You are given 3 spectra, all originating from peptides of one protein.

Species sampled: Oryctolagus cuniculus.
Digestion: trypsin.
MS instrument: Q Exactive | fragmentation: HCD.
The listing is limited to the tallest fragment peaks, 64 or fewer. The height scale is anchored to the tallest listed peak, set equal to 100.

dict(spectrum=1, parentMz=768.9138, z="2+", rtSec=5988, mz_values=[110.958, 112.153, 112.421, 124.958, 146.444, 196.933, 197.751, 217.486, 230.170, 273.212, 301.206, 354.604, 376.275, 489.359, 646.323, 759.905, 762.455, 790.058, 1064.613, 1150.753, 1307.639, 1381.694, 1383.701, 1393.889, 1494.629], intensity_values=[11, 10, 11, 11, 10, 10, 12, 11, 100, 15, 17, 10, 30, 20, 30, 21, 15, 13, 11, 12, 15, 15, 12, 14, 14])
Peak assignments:
ion	m/z
cleaved tag	230.170
a1	273.212
b1	301.206
y1	376.275
y2	489.359
b4	646.323
parent-H2O²⁺	759.905
y5	762.455
First choice: [TMT6plex]-ATEDEGSELK[TMT6plex] [confident, 99%]

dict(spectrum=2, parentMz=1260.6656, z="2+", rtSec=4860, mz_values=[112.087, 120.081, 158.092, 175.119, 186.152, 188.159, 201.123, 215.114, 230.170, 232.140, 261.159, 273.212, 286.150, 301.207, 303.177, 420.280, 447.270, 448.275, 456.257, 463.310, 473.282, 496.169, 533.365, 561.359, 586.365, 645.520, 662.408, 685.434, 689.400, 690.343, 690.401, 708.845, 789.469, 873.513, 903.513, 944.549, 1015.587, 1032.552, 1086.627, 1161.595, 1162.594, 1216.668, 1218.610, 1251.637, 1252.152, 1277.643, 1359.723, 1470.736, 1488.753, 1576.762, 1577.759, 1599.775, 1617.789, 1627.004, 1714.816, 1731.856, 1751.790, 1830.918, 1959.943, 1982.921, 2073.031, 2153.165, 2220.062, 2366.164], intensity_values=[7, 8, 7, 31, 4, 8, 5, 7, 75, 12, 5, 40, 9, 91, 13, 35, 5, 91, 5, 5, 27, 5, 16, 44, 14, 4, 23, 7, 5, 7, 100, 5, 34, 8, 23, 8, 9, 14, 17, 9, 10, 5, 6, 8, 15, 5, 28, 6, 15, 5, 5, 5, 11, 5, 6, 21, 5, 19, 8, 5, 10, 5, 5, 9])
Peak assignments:
ion	m/z
imm R-NH3	112.087
imm F	120.081
y1-NH3	158.092
y1	175.119
int(TV)	201.123
y2-NH3	215.114
cleaved tag	230.170
y2	232.140
int(FL)	261.159
a1	273.212
y3-NH3	286.150
b1	301.207
y3	303.177
a2	420.280
b2	448.275
y5-NH3	456.257
y5	473.282
a3	533.365
b3	561.359
y6	586.365
a4	662.408
y7	685.434
b4	690.401
b5	789.469
y9	873.513
b6	903.513
y10	944.549
y11	1015.587
b7	1032.552
y12	1086.627
b8	1161.595
b8+i	1162.594
b9	1218.610
parent-NH3²⁺	1252.152
y15	1359.723
y16	1488.753
b13	1576.762
b13+i	1577.759
y18-NH3	1714.816
y18	1731.856
y19	1830.918
y20	1959.943
y21	2073.031
First choice: [TMT6plex]-AFLEVNEEGSEAAASTVIGIAGR [confident, 99%]

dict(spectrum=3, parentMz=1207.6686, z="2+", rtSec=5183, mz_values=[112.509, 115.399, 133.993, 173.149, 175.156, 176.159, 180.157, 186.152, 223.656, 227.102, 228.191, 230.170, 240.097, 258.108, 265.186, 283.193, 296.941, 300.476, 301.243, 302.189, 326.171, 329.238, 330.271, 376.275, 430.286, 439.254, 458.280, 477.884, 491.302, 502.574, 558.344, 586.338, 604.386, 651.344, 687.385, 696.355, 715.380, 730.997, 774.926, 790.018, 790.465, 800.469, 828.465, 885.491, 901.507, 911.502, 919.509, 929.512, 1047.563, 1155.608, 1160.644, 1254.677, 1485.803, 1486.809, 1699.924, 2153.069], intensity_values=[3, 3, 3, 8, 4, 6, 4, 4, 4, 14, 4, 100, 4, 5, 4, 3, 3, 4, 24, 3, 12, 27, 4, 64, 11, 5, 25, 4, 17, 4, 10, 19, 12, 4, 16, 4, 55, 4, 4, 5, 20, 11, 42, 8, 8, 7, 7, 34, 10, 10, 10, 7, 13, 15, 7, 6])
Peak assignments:
ion	m/z
int(PE)	227.102
cleaved tag	230.170
int(EQ-H2O)	240.097
int(EQ)	258.108
a1	301.243
int(PEV)	326.171
b1	329.238
y1	376.275
a2	430.286
int(PEVL)	439.254
b2	458.280
y2	491.302
a3	558.344
b3	586.338
y3	604.386
a4	687.385
int(PEVLQE)	696.355
b4	715.380
y4	790.465
a5	800.469
b5	828.465
b6-H2O	911.502
y5	919.509
b6	929.512
y6	1047.563
b8	1155.608
y7	1160.644
b9	1254.677
y10	1485.803
y10+i	1486.809
First choice: [TMT6plex]-VEQELTPEVLQEWLDK[TMT6plex] [confident, 99%]

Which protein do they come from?
Antithrombin-III (SERPINC1, G1SIK0).

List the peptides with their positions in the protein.
ATEDEGSELK (63-72), VEQELTPEVLQEWLDK (328-343), AFLEVNEEGSEAAASTVIGIAGR (404-426).

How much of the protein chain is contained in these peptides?
A total of 49 of 465 residues (11%).